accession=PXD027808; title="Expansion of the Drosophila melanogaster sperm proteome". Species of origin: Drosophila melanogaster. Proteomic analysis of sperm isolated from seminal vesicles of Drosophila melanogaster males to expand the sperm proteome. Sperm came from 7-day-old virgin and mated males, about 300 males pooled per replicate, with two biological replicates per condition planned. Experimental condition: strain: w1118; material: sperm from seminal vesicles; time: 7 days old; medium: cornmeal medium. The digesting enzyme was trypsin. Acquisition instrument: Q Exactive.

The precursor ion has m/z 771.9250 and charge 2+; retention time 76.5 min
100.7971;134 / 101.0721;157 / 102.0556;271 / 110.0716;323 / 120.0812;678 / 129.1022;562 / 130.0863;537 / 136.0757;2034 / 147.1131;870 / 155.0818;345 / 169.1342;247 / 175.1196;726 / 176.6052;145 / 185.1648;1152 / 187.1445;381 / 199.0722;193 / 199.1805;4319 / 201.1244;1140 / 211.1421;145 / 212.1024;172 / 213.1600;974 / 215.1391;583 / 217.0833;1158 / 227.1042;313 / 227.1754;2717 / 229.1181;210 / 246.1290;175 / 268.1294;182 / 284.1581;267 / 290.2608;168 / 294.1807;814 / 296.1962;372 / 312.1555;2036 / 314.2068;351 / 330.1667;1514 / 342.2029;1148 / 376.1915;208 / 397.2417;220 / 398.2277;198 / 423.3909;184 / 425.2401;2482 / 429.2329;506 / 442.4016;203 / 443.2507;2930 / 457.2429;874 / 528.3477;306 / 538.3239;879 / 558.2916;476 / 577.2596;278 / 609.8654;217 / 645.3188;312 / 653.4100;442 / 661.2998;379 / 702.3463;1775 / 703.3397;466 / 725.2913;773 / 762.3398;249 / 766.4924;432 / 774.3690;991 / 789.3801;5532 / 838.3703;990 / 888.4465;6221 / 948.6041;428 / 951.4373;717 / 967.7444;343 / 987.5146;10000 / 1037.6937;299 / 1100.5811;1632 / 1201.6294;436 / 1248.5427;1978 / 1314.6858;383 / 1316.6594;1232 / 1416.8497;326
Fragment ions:
y1 +K: 147.1131
y2 +F: 294.1807
y3 +Y: 457.2429
y4 +T: 558.2916
y5 +S: 645.3188
y6 +G: 702.3463
y7 +S: 789.3801
y8 +V: 888.4465
y9 +V: 987.5146
y12 +DTI: 1316.6594
b2 +LL: 227.1754
b3 +D: 342.2029
b4 +T: 443.2507
y1-H2O: 129.1022
y1-NH3: 130.0863
b4-H2O: 425.2401
b5-H2O: 538.3239
a2: 199.1805
a3: 314.2068
IV-CO internal: 185.1648
TI-CO internal: 187.1445
DT-H2O internal: 199.0722
LD-CO internal: 201.1244
IV internal: 213.1600
TI internal: 215.1391
DT internal: 217.0833
LD internal: 229.1181
LDT-H2O internal: 312.1555
LDT internal: 330.1667
DTIV internal: 429.2329
immonium F: 120.0812
immonium Y: 136.0757
First choice: LLDTIVVSGSTYFK
Estimated confidence: high, 99%
Competing matches: none
Mods: none; Calculated monoisotopic mass: 1541.8341 Da; Mass error: +0.9 ppm; Matched intensity: 77%; Bonds covered: 12 of 13; Precursor neutral mass: 1541.835 Da; Peptide ends: one end was not made by the enzyme; Order not fixed by the main ion series: none